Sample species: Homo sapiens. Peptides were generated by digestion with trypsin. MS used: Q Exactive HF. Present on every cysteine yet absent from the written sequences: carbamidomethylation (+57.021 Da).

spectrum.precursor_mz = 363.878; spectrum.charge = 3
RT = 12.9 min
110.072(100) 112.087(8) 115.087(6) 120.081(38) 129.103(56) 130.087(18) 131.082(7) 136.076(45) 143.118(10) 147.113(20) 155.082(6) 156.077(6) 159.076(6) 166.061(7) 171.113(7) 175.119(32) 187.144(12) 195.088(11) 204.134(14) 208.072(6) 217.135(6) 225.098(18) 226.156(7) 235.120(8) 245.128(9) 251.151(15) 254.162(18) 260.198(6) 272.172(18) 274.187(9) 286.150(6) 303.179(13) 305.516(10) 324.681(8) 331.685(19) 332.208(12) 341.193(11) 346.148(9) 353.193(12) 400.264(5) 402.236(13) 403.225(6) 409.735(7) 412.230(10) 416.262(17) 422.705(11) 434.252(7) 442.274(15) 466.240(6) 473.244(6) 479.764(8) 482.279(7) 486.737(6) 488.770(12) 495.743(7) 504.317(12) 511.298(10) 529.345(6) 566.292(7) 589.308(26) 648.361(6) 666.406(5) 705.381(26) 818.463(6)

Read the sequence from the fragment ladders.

The precursor at m/z 363.878, charge 3+, has a neutral mass of 1088.612 Da.

Beginning at water plus a proton (19.018), read the y ions from the C-terminus:
y1 147.113: +128.095 = K
y2 204.134: +57.021 = G
y3 341.193: +137.059 = H
y4 412.230: +71.037 = A
y5 511.298: +99.068 = V
y6 648.361: +137.063 = H
y7 705.381: +57.020 = G
y8 818.463: +113.082 = L/I
From the end of the y ladder to the whole peptide (MH+): 271.16 = a gap that this step does not resolve

These steps get as far as [271.16 Da]LGHVAHGK, leaving the gaps open. Read L as L or I.

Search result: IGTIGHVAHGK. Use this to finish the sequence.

- IGT: calculated 271.153, observed 271.16
Whole peptide: calculated 1088.609 Da, measured 1088.612.

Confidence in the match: 0.99
Fragment matches: Imm-H (110.072), y1-H2O (129.103), y1-NH3 (130.087), a2 (143.118), y1 (147.113), b2 (171.113), y2 (204.134), y6(2+) (324.681), y3 (341.193), y7(2+) (353.193), y8(2+) (409.735), y4 (412.230), y10-H2O(2+) (479.764), y10(2+) (488.770), y5 (511.298), y6 (648.361), y7 (705.381), y8 (818.463)